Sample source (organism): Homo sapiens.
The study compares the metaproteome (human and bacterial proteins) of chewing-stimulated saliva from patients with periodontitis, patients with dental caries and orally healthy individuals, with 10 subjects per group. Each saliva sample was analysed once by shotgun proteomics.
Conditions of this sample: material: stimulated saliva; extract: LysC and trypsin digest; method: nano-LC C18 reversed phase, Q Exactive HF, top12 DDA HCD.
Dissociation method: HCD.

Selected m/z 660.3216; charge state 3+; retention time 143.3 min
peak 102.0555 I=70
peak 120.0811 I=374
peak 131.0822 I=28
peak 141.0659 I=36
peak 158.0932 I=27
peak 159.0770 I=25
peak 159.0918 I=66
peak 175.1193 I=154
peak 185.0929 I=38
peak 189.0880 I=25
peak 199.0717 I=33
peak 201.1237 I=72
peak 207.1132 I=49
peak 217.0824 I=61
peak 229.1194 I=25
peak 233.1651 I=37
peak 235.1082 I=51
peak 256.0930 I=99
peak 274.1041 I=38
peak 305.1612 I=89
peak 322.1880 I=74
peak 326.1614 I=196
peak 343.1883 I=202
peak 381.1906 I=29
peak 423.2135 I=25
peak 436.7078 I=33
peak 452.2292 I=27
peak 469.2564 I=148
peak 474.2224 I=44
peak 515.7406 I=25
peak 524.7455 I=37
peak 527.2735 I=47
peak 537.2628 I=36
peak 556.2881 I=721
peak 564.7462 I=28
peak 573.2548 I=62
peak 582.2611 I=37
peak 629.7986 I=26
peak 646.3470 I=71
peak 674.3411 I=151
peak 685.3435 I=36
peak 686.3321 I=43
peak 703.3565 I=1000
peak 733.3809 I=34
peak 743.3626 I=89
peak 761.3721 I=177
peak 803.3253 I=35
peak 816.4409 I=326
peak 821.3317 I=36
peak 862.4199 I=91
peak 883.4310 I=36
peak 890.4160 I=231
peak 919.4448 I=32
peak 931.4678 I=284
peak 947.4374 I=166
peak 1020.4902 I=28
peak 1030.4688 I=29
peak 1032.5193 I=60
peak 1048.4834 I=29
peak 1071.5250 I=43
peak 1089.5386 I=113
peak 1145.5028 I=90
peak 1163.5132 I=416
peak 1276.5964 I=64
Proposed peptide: WRPSFSEGTDLFSFFR
ID confidence: good, 95%
Modified residues: none
Molecular formula: C94H127N23O25
Theoretical neutral mass: 1977.9373 Da
Mass error: +2.8 ppm
Intensity explained: 97%
Bond coverage: 13 of 15
Protein's organism: Homo sapiens
Order not shown by the fragments: W1-R2, P3-S4
Peak labels: 102.0555 immonium E, 120.0811 immonium F, 131.0822 internal GT-CO, 141.0659 internal GT-H2O, 158.0932 y1-NH3+, 159.0770 internal GT, 159.0918 immonium W, 175.1193 y1+, 185.0929 internal PS, 189.0880 internal SE-CO, 199.0717 internal SE-H2O, 201.1237 internal DL-CO, 207.1132 internal SF-CO, 217.0824 internal SE, 229.1194 internal DL, 235.1082 internal SF, 256.0930 internal SEG-H2O, 274.1041 internal SEG, 305.1612 y2-NH3+, 322.1880 y2+, 326.1614 b2-NH3+, 343.1883 b2+, 381.1906 b6++, 423.2135 b3-NH3+, 436.7078 b7-H2O++, 452.2292 y3-NH3+, 469.2564 y3+, 474.2224 b8++, 515.7406 b9-H2O++, 524.7455 b9++, 527.2735 b4+, 556.2881 y4+, 573.2548 b10-H2O++, 582.2611 b10++, 629.7986 b11-H2O++, 646.3470 a5+, 674.3411 b5+, 685.3435 y5-H2O+, 686.3321 y5-NH3+, 703.3565 y5+, 733.3809 a6+, 743.3626 b6-H2O+, 761.3721 b6+, 816.4409 y6+, 862.4199 a7+, 890.4160 b7+, 919.4448 a8+, 931.4678 y7+, 947.4374 b8+, 1020.4902 a9+, 1030.4688 b9-H2O+, 1032.5193 y8+, 1048.4834 b9+, 1071.5250 y9-H2O+, 1089.5386 y9+, 1145.5028 b10-H2O+, 1163.5132 b10+, 1276.5964 b11+